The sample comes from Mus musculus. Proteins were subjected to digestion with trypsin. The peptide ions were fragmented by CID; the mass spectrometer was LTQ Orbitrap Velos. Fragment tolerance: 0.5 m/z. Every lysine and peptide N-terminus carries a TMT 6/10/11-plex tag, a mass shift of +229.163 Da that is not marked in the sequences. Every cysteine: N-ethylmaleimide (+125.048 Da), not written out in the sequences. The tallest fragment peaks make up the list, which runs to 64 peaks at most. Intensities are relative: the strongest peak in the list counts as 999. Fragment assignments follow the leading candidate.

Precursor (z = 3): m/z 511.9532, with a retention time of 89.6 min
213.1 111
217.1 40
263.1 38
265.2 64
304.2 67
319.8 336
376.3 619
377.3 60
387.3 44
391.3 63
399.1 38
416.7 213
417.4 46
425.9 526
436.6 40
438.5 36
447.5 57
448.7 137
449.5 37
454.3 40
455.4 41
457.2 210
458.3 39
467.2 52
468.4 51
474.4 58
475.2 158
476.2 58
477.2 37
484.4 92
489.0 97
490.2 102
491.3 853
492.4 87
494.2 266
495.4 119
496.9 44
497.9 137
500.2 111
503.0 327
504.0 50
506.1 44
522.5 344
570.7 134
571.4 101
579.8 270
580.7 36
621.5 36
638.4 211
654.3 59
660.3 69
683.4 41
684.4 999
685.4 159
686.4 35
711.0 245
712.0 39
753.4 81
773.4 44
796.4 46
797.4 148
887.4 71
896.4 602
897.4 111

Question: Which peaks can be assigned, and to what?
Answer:
376.3 → y1
491.3 → y2
638.4 → y3
319.8 → y3²⁺
753.4 → y4
425.9 → y5²⁺
571.4 → b2
684.4 → b3
391.3 → b4²⁺
896.4 → b5
448.7 → b5²⁺
522.5 → b6²⁺
579.8 → b7²⁺
416.7 → y5-H2O²⁺
570.7 → b7-H2O²⁺
492.4 → y2 13C
685.4 → b3 13C
897.4 → b5 13C

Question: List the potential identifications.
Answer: LCLPDFDK (0.99)